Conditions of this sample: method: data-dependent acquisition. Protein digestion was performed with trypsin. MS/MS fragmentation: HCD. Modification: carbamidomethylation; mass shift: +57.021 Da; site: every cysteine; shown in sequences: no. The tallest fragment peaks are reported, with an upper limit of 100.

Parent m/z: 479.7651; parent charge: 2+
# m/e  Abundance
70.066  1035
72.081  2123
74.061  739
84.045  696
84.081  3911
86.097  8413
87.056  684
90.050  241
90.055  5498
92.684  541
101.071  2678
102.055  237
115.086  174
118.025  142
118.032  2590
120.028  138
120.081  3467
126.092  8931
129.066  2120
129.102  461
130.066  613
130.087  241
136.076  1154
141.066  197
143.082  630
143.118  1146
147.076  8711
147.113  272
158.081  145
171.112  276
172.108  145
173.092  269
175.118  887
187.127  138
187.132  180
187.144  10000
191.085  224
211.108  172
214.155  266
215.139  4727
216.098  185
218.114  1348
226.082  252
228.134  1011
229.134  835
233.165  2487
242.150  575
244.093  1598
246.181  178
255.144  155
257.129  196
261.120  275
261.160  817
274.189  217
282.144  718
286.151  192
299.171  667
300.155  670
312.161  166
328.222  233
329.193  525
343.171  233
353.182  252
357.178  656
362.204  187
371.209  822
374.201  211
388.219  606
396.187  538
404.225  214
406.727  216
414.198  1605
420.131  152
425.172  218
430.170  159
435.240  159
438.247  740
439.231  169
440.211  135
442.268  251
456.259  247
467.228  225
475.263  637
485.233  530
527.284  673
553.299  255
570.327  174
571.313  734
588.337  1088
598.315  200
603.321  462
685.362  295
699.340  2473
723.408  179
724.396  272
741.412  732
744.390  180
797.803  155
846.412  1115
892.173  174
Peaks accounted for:
- 90.055: y1 +A
- 147.076: y2 +G
- 218.114: y3 +A
- 388.219: y4 +K(+42.01)
- 744.390: y7 +LNE
- 215.139: b2 +TL
- 328.222: b3 +L
- 442.268: b4 +N
- 571.313: b5 +E
- 741.412: b6 +K(+42.01)
- 371.209: b6++
- 406.727: b7++ +A
- 435.240: b8++ +G
- 129.066: y2-H2O
- 553.299: b5-H2O
- 723.408: b6-H2O
- 724.396: b6-NH3
- 362.204: b6-H2O++
- 74.061: a1
- 187.144: a2
- 214.155: internal K(+42.01)A-CO
- 216.098: internal NE-CO
- 226.082: internal NE-H2O
- 228.134: internal LN
- 242.150: internal K(+42.01)A
- 244.093: internal NE
- 282.144: internal EK(+42.01)-H2O
- 299.171: internal K(+42.01)AG
- 300.155: internal EK(+42.01)
- 357.178: internal LNE
- 396.187: internal NEK(+42.01)-H2O
- 414.198: internal NEK(+42.01)
- 485.233: internal NEK(+42.01)A
- 527.284: internal LNEK(+42.01)
- 84.045: immonium E-H2O
- 86.097: immonium L/I
- 87.056: immonium N
- 102.055: immonium E
- 126.092: immonium K(ac)-NH3
- 143.118: immonium K(ac)
Putative IDs: {"TLLNEK(+42.01)AGA": "90%"}
Modifications: acetylation on K6
Elemental formula: C41H71N11O15
Monoisotopic mass: 957.5131 Da
Error: +2.6 ppm
Share of listed intensity explained: 64%
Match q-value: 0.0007
Observed mass: 957.516 Da